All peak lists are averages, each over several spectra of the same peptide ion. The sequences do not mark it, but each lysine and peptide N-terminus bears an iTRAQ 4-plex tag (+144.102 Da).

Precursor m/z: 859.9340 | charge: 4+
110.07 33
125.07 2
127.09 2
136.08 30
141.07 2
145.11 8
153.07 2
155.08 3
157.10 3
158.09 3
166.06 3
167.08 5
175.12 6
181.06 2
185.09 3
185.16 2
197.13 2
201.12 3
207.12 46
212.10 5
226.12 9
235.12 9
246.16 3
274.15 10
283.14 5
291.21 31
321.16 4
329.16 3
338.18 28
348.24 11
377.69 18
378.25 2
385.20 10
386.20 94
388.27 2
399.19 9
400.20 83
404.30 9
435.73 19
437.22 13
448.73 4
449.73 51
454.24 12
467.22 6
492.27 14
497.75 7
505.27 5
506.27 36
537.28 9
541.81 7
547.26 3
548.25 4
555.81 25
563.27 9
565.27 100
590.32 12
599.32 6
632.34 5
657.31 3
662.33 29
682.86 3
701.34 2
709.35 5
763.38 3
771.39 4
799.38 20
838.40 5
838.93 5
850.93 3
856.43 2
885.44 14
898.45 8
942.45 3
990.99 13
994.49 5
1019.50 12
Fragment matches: 175.12 y1, 338.18 y2, 467.22 y3, 709.35 y5, 994.49 y7, 497.75 y7++, 763.38 y12++, 885.44 y14++, 942.45 y15++, 990.99 y16++, 1019.50 y17++, 274.15 b1, 437.22 b2, 565.27 b3, 662.33 b4, 799.38 b5, 400.20 b5++, 898.45 b6, 449.73 b6++, 506.27 b7++, 555.81 b8++, 599.32 b9++, 158.09 y1-NH3, 321.16 y2-NH3, 547.26 b3-H2O, 548.25 b3-NH3, 590.32 b9-H2O++, 246.16 a1, 537.28 a3, 771.39 a5, 127.09 internal GP-CO, 155.08 internal GP, 207.12 internal PH-CO, 212.10 internal PN, 226.12 internal QP, 235.12 internal PH, 110.07 Imm-H, 136.08 Imm-Y, 145.11 whole tag
Call: EYQPHVIVSTTGPNPFTTLTDRELEEYR
Conf.: 0.99
Other possibilities: none found
Modifications: only the fixed ones
Monoisotopic mass: 3435.7068 Da
Explained intensity: 68%
Bond coverage: 19 of 27
Residues whose order the peaks leave open: P15-F16, T17-D21, R22-E23, L24-E25

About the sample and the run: Sampled organism(s): Plasmodium falciparum. Spectra were acquired by HCD fragmentation.